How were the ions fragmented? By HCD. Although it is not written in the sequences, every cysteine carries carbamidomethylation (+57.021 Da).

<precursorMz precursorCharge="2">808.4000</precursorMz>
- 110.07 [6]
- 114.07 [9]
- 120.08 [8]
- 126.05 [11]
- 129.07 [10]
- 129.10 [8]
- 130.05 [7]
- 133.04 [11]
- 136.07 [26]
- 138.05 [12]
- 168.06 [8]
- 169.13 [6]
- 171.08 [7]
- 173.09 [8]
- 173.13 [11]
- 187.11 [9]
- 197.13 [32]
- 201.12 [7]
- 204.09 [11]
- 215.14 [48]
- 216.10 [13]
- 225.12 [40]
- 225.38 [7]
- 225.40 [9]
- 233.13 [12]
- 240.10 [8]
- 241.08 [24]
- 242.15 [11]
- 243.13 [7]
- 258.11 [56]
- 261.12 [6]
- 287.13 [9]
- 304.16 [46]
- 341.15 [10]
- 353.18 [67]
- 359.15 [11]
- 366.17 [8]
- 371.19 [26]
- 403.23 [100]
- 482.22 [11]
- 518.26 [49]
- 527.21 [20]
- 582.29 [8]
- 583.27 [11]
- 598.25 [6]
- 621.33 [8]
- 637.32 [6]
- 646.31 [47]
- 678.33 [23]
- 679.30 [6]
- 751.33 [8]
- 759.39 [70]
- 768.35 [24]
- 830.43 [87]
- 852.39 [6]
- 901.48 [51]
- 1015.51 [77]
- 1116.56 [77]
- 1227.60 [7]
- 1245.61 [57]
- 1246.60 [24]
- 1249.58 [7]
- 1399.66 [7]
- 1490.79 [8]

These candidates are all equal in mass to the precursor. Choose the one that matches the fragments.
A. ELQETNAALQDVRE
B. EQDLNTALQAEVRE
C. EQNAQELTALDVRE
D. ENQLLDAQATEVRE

Choice A, ELQETNAALQDVRE.

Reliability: 99%
Matched peaks: [(304.16, "y2 +RE"), (403.23, "y3 +V"), (518.26, "y4 +D"), (646.31, "y5 +Q"), (759.39, "y6 +L"), (830.43, "y7 +A"), (901.48, "y8 +A"), (1015.51, "y9 +N"), (1116.56, "y10 +T"), (1245.61, "y11 +E"), (243.13, "b2 +EL"), (371.19, "b3 +Q"), (130.05, "y1-H2O"), (287.13, "y2-NH3"), (1227.60, "y11-H2O"), (678.33, "y12-H2O²⁺"), (225.12, "b2-H2O"), (353.18, "b3-H2O"), (482.22, "b4-H2O"), (583.27, "b5-H2O"), (768.35, "b7-H2O"), (215.14, "a2"), (216.10, "int. TN"), (240.10, "int. QE-H2O"), (242.15, "int. LQ"), (258.11, "int. QE"), (341.15, "int. QET-H2O"), (359.15, "int. QET")]